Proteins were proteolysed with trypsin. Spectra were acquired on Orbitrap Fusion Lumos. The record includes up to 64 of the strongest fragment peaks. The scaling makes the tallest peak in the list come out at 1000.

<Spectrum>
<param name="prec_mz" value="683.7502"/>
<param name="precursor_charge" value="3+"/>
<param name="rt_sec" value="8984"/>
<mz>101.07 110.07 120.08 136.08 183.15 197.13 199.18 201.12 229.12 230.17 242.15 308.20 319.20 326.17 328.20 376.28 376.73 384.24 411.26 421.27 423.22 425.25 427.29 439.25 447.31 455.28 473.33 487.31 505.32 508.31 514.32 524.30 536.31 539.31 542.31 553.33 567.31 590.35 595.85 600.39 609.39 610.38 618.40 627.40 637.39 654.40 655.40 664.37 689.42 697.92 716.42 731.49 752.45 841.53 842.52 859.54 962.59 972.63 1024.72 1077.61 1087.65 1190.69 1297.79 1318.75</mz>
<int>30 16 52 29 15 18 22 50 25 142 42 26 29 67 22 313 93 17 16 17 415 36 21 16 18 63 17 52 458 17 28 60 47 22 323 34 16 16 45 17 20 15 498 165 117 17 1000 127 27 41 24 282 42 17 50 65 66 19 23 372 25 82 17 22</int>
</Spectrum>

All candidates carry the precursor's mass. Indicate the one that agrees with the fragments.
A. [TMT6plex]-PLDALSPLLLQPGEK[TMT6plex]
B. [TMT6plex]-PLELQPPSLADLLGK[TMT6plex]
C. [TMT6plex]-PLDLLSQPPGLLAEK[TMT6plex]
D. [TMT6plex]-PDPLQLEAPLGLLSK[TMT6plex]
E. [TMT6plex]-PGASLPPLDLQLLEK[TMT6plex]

Candidate E.

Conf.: high
Labelled peaks: 101.07 Imm-Q | 201.12 SL internal | 229.12 LD internal | 230.17 intact tag | 242.15 LQ internal | 308.20 LPP internal | 326.17 PLD internal | 376.28 y1 | 384.24 b2 | 421.27 y5-H2O^2 | 423.22 PPLD internal | 427.29 a3 | 439.25 PLDL internal | 455.28 b3 | 487.31 y2-H2O | 505.32 y2 | 514.32 a4 | 524.30 b4-H2O | 536.31 PPLDL internal | 542.31 b4 | 567.31 PLDLQ internal | 600.39 y3-H2O | 618.40 y3 | 627.40 a5 | 637.39 b5-H2O | 655.40 b5 | 664.37 PPLDLQ internal | 689.42 y10-NH3^2 | 697.92 y10^2 | 731.49 y4 | 752.45 b6 | 841.53 y5-H2O | 842.52 y5-NH3 | 859.54 y5 | 962.59 b8 | 972.63 y6 | 1077.61 b9 | 1087.65 y7 | 1190.69 b10 | 1297.79 y9 | 1318.75 b11